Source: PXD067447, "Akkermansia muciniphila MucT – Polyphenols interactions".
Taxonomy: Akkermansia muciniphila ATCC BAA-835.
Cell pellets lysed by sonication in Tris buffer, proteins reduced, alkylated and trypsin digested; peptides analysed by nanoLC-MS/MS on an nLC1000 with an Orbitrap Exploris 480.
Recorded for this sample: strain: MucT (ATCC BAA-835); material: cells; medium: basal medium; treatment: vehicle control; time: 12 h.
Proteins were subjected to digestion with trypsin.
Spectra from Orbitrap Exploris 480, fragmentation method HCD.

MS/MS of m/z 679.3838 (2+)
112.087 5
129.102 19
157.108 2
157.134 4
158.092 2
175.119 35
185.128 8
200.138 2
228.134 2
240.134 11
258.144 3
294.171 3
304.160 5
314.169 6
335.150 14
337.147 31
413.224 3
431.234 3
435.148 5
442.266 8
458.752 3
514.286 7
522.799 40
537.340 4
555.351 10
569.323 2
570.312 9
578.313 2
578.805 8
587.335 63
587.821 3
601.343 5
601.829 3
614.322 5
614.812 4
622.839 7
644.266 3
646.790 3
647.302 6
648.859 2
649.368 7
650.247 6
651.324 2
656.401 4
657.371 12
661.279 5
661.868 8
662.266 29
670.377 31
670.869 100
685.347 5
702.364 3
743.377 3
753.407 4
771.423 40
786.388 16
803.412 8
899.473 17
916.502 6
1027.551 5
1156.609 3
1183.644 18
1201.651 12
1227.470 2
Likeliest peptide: LAEKLTDQQRR - 0.99
Modified residues: none
Theoretical neutral mass: 1356.7474 Da
Mass error: +4.2 ppm
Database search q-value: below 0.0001
Measured neutral mass: 1356.753 Da
Order not shown by the fragments: none
Peak identities: y(1) (175.119), y(4) (587.335), y(5) (702.364), y(6) (803.412), y(7) (916.502), y(7)++ (458.752), y(8)++ (522.799), y(10)++ (622.839), b(2) (185.128), b(3) (314.169), b(4) (442.266), b(5) (555.351), b(6) (656.401), b(7) (771.423), b(9) (1027.551), b(10) (1183.644), y(1)-H2O (157.108), y(1)-NH3 (158.092), y(4)-H2O (569.323), y(4)-NH3 (570.312), y(6)-NH3 (786.388), y(8)-NH3++ (514.286), y(9)-NH3 (1156.609), y(9)-H2O++ (578.313), y(9)-NH3++ (578.805), y(10)-NH3++ (614.322), b(5)-H2O (537.340), b(7)-H2O (753.407), a(2) (157.134), parent-H2O++ (670.377), parent-NH3++ (670.869), internal EK-H2O (240.134), internal EK (258.144), internal QQR (413.224), immonium R-NH3 (112.087)